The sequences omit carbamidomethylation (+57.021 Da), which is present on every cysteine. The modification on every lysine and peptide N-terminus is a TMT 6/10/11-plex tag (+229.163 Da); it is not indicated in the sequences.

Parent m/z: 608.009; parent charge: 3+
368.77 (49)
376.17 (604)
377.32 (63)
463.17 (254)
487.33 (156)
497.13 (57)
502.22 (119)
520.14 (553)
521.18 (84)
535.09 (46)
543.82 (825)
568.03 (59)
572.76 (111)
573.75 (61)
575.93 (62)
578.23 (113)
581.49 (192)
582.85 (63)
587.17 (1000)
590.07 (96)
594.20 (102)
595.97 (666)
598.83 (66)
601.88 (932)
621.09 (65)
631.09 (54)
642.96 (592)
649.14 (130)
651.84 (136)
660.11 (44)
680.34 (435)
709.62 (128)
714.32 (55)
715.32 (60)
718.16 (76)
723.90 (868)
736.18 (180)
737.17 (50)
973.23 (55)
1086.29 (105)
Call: PAVASFNGLSEGSK (99%)
Modifications: only the fixed ones
Theoretical neutral mass: 1821.0038 Da
Precursor neutral mass: 1821.005 Da
Order taken from the database: P1-V3, S5-G8
Annotated peaks: 376.17 = y1; 463.17 = y2; 520.14 = y3; 649.14 = y4; 736.18 = y5; 368.77 = y5++; 497.13 = b3; 568.03 = b4; 973.23 = b8; 487.33 = b8++; 1086.29 = b9; 543.82 = b9++; 587.17 = b10++; 651.84 = b11++; 680.34 = b12++; 723.90 = b13++; 631.09 = y4-H2O; 718.16 = y5-H2O; 578.23 = b10-H2O++; 642.96 = b11-H2O++; 601.88 = precursor-H2O+++; 377.32 = y1 iso1; 521.18 = y3 iso1; 737.17 = y5 iso1

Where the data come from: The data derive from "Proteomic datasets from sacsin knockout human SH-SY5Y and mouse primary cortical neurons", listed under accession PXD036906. Species: Mus musculus. The protease used was trypsin. Fragmentation technique: CID. Fragment tolerance: 0.5 m/z.